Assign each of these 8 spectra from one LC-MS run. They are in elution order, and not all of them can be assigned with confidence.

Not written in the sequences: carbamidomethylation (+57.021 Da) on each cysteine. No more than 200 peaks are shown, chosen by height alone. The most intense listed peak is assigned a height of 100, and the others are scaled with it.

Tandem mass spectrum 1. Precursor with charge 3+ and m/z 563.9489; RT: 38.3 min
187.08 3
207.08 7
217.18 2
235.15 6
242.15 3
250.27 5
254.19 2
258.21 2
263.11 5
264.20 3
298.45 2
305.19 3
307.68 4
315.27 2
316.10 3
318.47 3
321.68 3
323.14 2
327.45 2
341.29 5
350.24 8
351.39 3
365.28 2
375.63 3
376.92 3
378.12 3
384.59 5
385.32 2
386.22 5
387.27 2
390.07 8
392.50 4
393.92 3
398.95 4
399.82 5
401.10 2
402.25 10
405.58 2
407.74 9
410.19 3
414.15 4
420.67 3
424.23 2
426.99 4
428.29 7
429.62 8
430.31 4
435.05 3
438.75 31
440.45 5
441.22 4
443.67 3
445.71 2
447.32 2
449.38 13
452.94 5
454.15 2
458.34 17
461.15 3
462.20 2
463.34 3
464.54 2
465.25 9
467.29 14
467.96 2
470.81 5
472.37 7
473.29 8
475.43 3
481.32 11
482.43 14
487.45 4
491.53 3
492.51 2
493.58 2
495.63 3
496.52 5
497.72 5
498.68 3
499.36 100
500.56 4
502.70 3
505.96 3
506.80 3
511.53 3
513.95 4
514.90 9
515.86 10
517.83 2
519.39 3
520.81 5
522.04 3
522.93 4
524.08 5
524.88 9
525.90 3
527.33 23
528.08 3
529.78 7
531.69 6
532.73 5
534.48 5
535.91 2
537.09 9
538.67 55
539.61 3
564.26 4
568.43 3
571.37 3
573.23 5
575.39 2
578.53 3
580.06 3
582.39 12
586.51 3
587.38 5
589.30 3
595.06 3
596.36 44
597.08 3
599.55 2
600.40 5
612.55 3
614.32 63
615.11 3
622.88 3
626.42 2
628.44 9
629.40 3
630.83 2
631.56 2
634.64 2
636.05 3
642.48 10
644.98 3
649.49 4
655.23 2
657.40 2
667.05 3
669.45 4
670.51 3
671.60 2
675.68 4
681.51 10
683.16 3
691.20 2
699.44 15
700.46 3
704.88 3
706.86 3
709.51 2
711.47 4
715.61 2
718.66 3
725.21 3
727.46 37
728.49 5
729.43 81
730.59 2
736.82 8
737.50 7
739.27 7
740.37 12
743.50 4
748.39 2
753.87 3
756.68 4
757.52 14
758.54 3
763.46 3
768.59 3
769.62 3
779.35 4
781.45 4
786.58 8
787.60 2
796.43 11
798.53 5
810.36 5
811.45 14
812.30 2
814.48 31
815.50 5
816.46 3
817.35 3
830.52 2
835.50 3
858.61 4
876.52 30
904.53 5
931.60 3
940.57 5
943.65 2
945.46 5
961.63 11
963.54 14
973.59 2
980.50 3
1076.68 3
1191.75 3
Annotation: no ion series assigned
Peptide: unknown
Observed mass: 1688.825 Da

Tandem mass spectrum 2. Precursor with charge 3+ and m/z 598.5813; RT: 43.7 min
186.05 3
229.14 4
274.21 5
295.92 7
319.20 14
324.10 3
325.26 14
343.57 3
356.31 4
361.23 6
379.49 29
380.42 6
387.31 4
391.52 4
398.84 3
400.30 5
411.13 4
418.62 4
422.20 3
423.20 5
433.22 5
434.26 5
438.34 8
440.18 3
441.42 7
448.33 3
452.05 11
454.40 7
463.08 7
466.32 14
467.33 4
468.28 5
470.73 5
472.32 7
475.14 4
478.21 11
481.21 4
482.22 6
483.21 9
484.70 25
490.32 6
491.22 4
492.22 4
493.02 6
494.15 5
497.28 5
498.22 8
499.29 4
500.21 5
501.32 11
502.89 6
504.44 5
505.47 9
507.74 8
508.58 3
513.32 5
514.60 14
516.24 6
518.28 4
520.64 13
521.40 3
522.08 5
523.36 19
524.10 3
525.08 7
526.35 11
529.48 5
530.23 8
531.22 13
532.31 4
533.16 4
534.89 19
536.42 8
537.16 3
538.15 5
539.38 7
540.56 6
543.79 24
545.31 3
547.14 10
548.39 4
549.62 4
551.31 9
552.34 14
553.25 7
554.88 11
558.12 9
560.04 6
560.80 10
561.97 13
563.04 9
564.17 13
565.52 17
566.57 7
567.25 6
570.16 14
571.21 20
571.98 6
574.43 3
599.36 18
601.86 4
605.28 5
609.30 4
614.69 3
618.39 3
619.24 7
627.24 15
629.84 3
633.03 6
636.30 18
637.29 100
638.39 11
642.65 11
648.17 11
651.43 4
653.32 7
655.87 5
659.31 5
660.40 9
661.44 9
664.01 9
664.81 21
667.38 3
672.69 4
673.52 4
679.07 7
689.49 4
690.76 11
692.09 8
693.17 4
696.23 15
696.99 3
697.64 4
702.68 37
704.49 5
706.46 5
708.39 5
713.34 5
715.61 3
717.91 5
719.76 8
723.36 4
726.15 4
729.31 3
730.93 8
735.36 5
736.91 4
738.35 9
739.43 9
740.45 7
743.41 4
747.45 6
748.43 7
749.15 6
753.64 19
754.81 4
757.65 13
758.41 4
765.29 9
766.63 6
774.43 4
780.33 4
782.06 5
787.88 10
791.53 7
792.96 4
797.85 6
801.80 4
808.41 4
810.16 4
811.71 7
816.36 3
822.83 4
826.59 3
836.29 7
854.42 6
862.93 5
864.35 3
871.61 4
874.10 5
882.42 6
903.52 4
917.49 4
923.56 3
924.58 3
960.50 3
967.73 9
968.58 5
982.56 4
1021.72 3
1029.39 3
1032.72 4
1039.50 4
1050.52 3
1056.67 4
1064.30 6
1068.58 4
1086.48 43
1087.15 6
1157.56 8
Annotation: y3 +GSR (319.20) | y4 +F (466.32) | y5 +G (523.36) | y7 +GG (637.29) | y8 +A (708.39) | y9 +G (765.29) | y11++ +S[Formyl]F (514.60) | b4 (482.22) | b7 +GGG (653.32) | b10 +GGS[Formyl] (882.42) | b12 +FG (1086.48) | b12++ (543.79) | b13 +A (1157.56) | b16++ +GGG (664.81) | b17++ +F (738.35) | y4 M+1 (467.33) | y7 M+1 (638.39)
Peptide: FSSCGGGGGS[Formyl]FGAGGGFGSR (likely)
Observed mass: 1792.722 Da

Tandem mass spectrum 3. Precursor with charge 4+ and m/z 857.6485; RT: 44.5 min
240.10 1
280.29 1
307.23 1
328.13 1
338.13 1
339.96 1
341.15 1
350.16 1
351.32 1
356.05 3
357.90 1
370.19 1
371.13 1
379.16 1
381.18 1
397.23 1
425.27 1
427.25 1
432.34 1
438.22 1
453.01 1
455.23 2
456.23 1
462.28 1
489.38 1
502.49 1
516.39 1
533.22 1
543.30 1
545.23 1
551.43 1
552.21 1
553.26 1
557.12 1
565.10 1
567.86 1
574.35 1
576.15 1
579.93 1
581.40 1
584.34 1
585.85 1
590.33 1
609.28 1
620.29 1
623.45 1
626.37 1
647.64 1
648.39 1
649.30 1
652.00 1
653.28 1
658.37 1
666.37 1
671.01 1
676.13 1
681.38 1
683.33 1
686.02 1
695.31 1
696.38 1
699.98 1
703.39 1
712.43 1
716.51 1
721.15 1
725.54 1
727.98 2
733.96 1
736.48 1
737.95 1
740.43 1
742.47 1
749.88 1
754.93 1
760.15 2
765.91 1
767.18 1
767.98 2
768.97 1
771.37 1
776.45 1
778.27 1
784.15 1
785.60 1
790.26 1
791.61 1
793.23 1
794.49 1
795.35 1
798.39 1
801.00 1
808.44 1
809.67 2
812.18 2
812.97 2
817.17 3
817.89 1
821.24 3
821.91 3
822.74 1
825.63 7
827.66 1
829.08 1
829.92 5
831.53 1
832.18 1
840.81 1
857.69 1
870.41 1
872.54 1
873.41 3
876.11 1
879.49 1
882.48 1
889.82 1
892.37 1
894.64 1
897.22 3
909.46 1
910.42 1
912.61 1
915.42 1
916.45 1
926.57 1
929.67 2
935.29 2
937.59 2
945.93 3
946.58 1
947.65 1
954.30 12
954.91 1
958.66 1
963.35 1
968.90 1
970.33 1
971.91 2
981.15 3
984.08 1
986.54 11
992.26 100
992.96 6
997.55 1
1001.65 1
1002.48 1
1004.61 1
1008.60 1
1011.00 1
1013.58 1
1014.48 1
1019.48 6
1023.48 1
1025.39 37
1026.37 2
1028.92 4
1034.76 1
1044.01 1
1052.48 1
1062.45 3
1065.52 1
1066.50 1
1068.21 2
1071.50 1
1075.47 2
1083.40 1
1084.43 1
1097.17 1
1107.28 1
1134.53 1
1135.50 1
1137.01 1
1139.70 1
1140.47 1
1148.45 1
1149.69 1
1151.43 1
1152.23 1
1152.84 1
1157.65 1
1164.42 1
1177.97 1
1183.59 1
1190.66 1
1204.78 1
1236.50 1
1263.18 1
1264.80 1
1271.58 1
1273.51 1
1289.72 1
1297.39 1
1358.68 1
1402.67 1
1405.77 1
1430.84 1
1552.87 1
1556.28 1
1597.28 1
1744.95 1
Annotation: no ion series assigned
Peptide: no reliable match
Observed mass: 3426.565 Da

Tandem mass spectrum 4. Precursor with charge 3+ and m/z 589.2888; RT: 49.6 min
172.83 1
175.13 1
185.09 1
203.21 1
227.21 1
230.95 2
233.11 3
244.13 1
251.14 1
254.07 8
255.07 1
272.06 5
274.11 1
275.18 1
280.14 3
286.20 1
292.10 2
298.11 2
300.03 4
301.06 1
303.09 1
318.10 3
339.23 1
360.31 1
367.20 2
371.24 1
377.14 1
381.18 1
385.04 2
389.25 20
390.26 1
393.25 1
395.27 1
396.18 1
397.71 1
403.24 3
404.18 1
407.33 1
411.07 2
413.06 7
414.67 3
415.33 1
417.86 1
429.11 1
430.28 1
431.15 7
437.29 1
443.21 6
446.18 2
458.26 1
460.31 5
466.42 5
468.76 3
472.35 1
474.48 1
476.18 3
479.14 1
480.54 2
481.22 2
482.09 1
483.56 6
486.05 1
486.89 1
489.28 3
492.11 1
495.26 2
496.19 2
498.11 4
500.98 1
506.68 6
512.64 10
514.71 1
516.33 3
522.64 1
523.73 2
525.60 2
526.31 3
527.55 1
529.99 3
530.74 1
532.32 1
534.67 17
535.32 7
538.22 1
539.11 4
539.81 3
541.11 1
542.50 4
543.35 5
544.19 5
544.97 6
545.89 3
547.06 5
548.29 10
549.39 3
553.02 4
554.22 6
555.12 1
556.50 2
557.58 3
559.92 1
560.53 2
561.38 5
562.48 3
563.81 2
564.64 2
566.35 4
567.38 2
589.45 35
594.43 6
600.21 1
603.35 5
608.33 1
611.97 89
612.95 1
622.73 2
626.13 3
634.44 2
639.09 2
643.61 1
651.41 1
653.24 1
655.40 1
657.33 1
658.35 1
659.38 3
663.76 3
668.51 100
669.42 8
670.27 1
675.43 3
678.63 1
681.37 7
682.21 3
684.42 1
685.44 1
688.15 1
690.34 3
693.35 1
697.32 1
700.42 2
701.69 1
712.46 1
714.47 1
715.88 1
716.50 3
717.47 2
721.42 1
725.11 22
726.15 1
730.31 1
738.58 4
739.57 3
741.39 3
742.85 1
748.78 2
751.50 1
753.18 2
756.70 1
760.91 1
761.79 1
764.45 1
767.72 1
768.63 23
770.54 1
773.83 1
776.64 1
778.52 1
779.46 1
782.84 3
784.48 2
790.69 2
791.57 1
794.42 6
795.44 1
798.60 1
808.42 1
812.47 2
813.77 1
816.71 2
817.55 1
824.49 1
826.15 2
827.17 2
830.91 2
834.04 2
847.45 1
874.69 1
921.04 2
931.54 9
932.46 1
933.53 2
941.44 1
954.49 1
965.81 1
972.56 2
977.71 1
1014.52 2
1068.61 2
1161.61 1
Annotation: y4 (566.35) | y5 +D (681.37) | y6 +L (794.42) | y7 +H (931.54) | y7++ (466.42) | y8 +H (1068.61) | y9+++ +P (389.25) | y10++ +G (611.97) | y11++ +L (668.51) | y12++ +I (725.11) | y13++ +S (768.63) | y13+++ (512.64) | b3 +DS[Formyl]S (318.10) | b4 +I (431.15) | b9 (972.56) | y4-H2O (548.29) | y8++ or b10-H2O++ (534.67) | y5 M+1 (682.21) | y6 M+1 (795.44) | y7 M+1 (932.46)
Peptide: DS[Formyl]SILGPHHLDEYVR (likely); alternatively [Formyl]-DSSILGPHHLDEYVR (unlikely)
The fragments leave the site open.
Observed mass: 1764.845 Da

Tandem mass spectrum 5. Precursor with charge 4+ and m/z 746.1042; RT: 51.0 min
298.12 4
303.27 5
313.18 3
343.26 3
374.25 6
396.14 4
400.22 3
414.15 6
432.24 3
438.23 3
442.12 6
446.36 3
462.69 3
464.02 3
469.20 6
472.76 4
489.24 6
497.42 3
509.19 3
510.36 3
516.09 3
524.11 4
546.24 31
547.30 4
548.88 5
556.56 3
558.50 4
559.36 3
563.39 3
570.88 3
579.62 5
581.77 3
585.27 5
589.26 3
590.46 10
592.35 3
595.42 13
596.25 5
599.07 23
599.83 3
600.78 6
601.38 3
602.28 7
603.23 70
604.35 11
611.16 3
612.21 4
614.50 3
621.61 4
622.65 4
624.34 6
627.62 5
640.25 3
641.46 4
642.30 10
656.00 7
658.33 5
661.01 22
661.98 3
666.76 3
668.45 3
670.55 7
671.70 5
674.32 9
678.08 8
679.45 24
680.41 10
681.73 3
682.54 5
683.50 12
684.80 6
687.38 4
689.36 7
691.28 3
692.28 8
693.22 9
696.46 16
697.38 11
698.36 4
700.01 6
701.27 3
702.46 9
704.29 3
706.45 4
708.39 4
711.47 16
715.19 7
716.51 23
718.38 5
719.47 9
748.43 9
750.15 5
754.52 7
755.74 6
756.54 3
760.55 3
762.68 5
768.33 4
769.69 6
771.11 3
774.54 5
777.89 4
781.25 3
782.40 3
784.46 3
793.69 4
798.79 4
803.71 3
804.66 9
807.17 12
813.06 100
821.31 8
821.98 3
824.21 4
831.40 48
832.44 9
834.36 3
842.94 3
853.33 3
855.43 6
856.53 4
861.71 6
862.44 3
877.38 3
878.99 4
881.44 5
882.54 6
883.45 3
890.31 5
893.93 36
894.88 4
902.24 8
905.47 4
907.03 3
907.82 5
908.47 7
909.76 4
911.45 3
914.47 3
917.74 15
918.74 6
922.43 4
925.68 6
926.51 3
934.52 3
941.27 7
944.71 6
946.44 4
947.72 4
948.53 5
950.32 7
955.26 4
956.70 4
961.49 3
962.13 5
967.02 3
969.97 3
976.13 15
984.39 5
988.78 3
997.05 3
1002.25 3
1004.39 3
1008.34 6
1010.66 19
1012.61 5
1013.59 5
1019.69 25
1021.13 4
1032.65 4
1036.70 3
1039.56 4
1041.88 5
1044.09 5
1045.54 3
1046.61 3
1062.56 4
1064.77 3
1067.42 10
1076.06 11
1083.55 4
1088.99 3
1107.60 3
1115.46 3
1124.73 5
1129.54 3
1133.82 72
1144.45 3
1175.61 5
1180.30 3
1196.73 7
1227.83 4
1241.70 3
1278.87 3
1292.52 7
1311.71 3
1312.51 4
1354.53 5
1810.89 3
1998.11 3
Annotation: y3 +AGR (303.27) | y4 +A (374.25) | y5 +D (489.24) | y6 +G (546.24) | y7 +G (603.23) | y8 +L (716.51) | y9 +D (831.40) | y15++ (679.45) | b3 +LQA (313.18) | b5 +AL (497.42) | b8 +DNE (855.43) | b12 (1196.73) | b12++ (599.07) | b15++ +PAM (748.43) | b16++ +E (813.06) | b20++ (976.13) | b22++ +SL (1076.06) | b23++ +D (1133.82) | b6-NH3 (595.42) | b21-H2O++ (1010.66) | y20-H2O+++ or y20-NH3+++ (642.30) | b21++ or y22-H2O++ (1019.69) | b22-H2O++ or b22-NH3++ (1067.42) | y6 M+1 (547.30) | b6-NH3 M+1 (596.25) | y7 M+1 (604.35) | y9 M+1 (832.44) | b8 M+1 (856.53)
Peptide: LQAALDNEAGGRPAMEPGN[Deamidated]GSLDLGGDAAGR (confident)
Modified residues: deamidation on N19
Elemental formula: C121H197N39O47S
Calculated mass: 2980.3945 Da
Observed mass: 2980.388 Da

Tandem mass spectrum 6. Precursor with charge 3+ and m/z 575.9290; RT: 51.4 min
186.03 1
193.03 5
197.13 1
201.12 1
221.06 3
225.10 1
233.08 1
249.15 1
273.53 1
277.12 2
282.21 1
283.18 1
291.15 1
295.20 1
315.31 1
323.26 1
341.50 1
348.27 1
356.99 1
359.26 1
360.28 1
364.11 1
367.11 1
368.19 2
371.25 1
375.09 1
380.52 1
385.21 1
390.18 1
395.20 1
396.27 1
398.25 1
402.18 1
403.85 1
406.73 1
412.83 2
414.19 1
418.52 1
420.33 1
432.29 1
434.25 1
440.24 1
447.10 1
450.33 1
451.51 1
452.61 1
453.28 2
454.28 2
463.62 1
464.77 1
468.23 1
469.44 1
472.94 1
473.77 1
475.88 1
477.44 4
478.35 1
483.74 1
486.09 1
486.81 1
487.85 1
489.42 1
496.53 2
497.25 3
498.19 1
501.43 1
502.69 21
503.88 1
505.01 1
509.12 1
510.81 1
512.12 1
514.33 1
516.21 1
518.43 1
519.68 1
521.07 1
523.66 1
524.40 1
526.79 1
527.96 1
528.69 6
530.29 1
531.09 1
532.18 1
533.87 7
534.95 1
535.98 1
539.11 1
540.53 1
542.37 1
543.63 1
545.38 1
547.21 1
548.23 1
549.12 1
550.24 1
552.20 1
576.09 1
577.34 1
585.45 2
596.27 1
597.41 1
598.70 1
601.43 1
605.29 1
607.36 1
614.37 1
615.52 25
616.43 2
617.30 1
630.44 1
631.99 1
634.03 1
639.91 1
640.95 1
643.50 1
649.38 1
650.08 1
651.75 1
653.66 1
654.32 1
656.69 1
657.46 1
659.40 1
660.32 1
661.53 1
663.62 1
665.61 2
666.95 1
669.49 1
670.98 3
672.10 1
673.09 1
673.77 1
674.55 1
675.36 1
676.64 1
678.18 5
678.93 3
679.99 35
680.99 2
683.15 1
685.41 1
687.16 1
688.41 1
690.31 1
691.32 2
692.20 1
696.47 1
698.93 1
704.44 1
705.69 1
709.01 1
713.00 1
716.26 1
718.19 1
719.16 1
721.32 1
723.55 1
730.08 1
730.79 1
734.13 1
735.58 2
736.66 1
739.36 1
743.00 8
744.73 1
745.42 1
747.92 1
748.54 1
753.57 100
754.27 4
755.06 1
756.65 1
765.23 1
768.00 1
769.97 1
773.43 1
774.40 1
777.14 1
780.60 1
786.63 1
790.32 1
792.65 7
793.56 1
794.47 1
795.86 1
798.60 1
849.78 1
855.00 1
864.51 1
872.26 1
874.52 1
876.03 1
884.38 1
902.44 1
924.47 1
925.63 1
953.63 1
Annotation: y7++ (477.44) | y8++ +I (533.87) | y9++ +Y (615.52) | y10++ +E (679.99) | y11++ +F (753.57) | y11+++ (502.69) | b2 +GY (221.06) | b3 +F (368.19) | b4 +E (497.25) | y10-H2O++ (670.98) | a2 (193.03) | b4 M+1 (498.19)
Peptide: GYFEYIEENKYS[Formyl]R (probable)
Modified residues: formylation on S12
Elemental formula: C79H108N18O26
Calculated mass: 1724.7682 Da
Observed mass: 1724.765 Da

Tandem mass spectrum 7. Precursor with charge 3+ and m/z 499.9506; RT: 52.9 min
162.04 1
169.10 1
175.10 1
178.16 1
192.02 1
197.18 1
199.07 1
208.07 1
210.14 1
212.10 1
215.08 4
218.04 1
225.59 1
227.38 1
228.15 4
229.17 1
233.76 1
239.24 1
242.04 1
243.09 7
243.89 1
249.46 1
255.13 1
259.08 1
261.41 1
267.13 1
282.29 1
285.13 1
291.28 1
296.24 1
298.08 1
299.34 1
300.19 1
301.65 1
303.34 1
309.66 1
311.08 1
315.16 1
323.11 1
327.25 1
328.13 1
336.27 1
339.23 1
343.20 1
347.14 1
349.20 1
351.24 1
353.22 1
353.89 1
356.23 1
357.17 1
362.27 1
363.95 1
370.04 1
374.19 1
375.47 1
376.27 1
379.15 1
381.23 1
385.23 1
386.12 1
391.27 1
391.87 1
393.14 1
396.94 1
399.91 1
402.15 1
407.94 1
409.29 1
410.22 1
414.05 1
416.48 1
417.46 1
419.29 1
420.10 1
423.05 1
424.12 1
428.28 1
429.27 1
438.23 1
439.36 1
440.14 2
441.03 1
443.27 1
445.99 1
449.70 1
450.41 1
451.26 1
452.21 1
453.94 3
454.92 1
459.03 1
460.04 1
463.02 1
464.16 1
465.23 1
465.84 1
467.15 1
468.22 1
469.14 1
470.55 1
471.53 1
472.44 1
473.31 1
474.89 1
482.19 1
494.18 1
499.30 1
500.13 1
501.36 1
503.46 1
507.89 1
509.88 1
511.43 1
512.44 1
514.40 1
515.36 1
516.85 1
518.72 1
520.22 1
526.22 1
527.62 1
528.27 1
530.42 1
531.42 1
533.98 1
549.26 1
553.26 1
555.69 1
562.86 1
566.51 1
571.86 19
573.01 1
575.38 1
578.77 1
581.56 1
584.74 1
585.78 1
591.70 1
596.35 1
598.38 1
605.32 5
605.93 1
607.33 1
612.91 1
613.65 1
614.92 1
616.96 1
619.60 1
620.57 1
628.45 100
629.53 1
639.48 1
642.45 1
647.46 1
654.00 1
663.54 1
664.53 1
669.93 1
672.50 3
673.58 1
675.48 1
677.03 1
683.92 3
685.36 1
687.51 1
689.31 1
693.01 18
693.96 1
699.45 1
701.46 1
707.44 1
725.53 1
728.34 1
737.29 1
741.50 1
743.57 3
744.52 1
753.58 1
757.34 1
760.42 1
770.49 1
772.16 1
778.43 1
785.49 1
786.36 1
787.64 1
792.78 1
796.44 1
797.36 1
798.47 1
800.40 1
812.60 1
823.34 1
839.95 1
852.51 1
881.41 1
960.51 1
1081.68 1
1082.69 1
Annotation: y9++ (571.86) | y10++ +I (628.45) | y11++ +E (693.01) | b2 +IE (243.09) | y11-H2O++ (683.92) | a2 (215.08)
Peptide: IEIS[Formyl]ELNRVIQR (probable)
Modified residues: formylation on S4
Elemental formula: C64H112N20O21
Calculated mass: 1496.8311 Da
Observed mass: 1496.830 Da

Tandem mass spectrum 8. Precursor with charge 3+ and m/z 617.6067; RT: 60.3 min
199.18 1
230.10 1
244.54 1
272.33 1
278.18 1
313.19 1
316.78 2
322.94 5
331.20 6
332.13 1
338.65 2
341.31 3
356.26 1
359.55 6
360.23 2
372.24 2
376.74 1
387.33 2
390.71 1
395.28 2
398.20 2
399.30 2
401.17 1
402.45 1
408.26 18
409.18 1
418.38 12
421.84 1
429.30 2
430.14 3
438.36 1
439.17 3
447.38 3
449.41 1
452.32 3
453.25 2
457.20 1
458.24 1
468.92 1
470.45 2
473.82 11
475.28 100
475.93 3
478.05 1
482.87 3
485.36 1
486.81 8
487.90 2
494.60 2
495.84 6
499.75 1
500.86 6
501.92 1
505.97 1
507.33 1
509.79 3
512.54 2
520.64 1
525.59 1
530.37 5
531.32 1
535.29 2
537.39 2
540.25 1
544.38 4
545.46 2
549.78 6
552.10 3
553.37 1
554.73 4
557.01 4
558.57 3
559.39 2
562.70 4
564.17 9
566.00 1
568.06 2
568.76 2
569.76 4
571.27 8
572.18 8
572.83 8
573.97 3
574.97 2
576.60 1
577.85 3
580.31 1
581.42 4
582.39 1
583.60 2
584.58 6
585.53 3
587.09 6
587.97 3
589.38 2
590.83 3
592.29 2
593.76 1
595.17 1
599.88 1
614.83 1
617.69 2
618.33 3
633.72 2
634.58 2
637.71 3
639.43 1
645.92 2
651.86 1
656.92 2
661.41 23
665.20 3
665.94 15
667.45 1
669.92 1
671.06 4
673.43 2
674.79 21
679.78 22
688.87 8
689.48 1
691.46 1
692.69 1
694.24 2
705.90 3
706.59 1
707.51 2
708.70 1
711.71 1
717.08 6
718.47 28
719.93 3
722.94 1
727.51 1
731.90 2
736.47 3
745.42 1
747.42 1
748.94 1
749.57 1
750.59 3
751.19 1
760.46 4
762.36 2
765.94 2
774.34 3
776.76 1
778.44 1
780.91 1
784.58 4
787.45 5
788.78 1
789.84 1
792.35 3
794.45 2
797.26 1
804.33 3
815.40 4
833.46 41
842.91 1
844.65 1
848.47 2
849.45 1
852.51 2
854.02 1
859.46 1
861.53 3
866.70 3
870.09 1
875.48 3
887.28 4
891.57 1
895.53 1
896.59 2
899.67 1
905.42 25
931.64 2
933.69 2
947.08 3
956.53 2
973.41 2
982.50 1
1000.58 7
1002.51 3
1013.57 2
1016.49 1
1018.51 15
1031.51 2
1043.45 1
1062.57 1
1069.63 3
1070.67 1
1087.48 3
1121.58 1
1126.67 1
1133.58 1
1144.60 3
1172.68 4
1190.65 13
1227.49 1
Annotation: y6 (661.41) | y7 +G (718.47) | y8 +S[Formyl] (833.46) | y17++ (861.53) | b4 (372.24) | b9++ (452.32) | b10 +D (1018.51) | b12 +S[Formyl]G (1190.65) | b15+++ +GPL (486.81) | y8-H2O (815.40)
Peptide: EGGKDACKGDS[Formyl]GGPLSCK (likely); alternatively EGGKDACKGDSGGPLS[Formyl]CK (unlikely)
The fragments leave the site open.
Protein match: Coagulation factor XI (F11, P03951)
Observed mass: 1849.798 Da

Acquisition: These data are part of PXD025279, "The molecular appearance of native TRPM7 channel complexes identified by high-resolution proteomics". Membrane fractions solubilised with CL-47 or CL-91, antibody pull-down on Dynabeads, SDS-PAGE, in-gel trypsin digestion, nanoLC C18, Orbitrap Elite, label-free quantification. The peptides come from proteins digested with trypsin. For these measurements the instrument was LTQ Orbitrap Elite. MS2 resolution: low (0.5 m/z tolerance).